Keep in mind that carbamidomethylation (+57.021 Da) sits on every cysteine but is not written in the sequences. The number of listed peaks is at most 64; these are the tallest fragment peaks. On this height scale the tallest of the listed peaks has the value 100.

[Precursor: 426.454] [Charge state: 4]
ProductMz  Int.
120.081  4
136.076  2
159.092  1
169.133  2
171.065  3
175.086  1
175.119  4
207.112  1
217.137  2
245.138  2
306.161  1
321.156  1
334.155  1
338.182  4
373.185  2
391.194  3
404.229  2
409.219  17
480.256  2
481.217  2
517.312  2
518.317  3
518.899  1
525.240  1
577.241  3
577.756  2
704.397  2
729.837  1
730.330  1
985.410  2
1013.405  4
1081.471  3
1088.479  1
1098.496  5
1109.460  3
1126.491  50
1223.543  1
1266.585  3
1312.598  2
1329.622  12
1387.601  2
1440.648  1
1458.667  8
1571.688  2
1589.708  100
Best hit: none found

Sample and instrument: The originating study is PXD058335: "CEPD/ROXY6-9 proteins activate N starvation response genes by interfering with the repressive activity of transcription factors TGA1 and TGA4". Sample species: Arabidopsis thaliana. Sample conditions: strain: Col-0; material: root; treatment: biotin 150 µM, 1 h; extract: streptavidin pull-down of biotinylated proteins. Proteolysis was carried out with trypsin. The instrument in this experiment was Q Exactive HF. The peak lists were processed by MaxQuant, which moves fragments of known charge to their 1+ m/z.